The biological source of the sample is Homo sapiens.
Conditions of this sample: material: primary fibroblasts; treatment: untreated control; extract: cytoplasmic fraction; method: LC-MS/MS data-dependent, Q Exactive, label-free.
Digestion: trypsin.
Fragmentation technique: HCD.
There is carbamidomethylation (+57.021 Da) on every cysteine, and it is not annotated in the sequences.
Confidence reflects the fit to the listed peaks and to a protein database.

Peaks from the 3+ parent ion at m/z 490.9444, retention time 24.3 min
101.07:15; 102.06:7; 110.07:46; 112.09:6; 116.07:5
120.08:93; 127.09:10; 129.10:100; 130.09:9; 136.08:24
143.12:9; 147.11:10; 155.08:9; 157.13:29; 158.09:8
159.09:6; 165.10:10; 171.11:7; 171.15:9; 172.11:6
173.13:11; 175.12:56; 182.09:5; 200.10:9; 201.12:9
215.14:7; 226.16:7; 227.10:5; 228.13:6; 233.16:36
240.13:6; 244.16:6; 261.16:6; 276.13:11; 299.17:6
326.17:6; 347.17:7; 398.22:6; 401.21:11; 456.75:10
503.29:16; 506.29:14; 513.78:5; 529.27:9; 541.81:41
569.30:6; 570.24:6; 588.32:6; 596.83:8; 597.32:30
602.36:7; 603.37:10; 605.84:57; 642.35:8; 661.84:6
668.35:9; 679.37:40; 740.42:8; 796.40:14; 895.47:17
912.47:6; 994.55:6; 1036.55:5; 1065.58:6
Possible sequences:
#1 IFQAVVQRQPER [99%]
Theoretical neutral mass: 1469.8103 Da; Error: +0.7 ppm; Taxon: Homo sapiens; Precursor neutral mass: 1469.811 Da; Order taken from the database: V6-R8, P10-E11
Assignments:
101.07  imm. Q
102.06  imm. E
112.09  imm. R-NH3
120.08  imm. F
143.12  internal AV-CO
158.09  y1-NH3
171.11  internal AV
172.11  internal QA-CO
175.12  y1
200.10  internal QA
227.10  internal PE
228.13  internal VQ
233.16  a2
261.16  b2
276.13  internal FQ
299.17  internal QAV
347.17  internal FQA
401.21  y3
456.75  y7^2+
506.29  y8^2+
529.27  y4
541.81  y9^2+
596.83  y10-H2O^2+
597.32  y10-NH3^2+
605.84  y10^2+
668.35  y5-NH3
679.37  y11^2+
796.40  y6-NH3
895.47  y7-NH3
994.55  y8-NH3
1065.58  y9-NH3